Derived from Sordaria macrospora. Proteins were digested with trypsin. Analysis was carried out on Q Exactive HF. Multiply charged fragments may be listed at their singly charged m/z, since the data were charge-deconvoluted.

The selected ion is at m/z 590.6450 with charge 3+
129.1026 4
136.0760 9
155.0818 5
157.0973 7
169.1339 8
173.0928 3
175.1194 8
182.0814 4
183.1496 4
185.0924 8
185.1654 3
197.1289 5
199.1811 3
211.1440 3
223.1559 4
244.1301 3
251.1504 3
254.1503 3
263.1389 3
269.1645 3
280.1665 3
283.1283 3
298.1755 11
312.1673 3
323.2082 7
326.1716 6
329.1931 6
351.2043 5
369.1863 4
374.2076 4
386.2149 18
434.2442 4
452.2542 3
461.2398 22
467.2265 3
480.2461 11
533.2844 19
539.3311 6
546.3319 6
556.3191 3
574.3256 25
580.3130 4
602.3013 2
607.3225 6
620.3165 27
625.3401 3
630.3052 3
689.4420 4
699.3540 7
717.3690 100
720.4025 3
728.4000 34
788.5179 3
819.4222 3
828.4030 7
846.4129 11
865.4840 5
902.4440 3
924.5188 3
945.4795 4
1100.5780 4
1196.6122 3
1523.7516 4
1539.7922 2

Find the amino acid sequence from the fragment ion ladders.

For the precursor at m/z 590.6450 in charge state 3+, the neutral mass is 1768.913 Da.

y ladder (C-terminus first), start = water + proton (19.018):
y1 175.1194: +156.1016 = R
y3 329.1931: +154.0737 = perhaps G + P (order unknown)
y4 386.2149: +57.0218 = G
y5 533.2844: +147.0695 = F
y6 620.3165: +87.0321 = S
y7 717.3690: +97.0525 = P
y8 846.4129: +129.0439 = E
y9 945.4795: +99.0666 = V
y? 1196.6122: +251.1327 = a gap of unknown composition
Subtracting the last y ion from MH+: 573.31 = a gap of unknown composition

b series (read from the N-terminus; start 1.007, a proton):
b2 185.0924: +184.0851 = perhaps P + S (order unknown)
b3 298.1755: +113.0831 = L/I
b4 461.2398: +163.0643 = Y
b5 574.3256: +113.0858 = L/I
b7 728.4000: +154.0744 = perhaps G + P (order unknown)
b9 924.5188: +196.1188 = perhaps P + V (order unknown)

b 728.4000 plus y 945.4795 differs from the neutral mass plus two protons by 97.05 = P

Together the steps give (184.0851 Da)LYL(154.0744 Da)PVEPSFG(154.0737 Da)R, with each open stretch written as its mass. Mass does not tell L from I, so L stands for either.

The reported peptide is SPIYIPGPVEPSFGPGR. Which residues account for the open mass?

184.0851: SP, 184.085 by calculation
154.0744: PG, 154.074 by calculation
154.0737: PG, 154.074 by calculation
The whole peptide comes to 1768.915 Da, against 1768.913 measured.

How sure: secure, 99%
Explained peaks:
  136.0760 imm(Y)
  155.0818 int PG
  157.0973 a2
  169.1339 int PV-CO
  175.1194 y1
  183.1496 int PI-CO
  185.0924 b2
  197.1289 int PV
  211.1440 int PI
  254.1503 int GPV
  280.1665 b3-H2O
  298.1755 b3
  312.1673 y3-NH3
  326.1716 int PVE
  329.1931 y3
  351.2043 int PGPV
  369.1863 y4-NH3
  374.2076 int PIY
  386.2149 y4
  461.2398 b4
  480.2461 int PGPVE
  533.2844 y5
  546.3319 a5
  556.3191 b5-H2O
  574.3256 b5
  602.3013 y6-H2O
  620.3165 y6
  699.3540 y7-H2O
  717.3690 y7
  728.4000 b7
  828.4030 y8-H2O
  846.4129 y8
  924.5188 b9
  945.4795 y9
  1196.6122 y12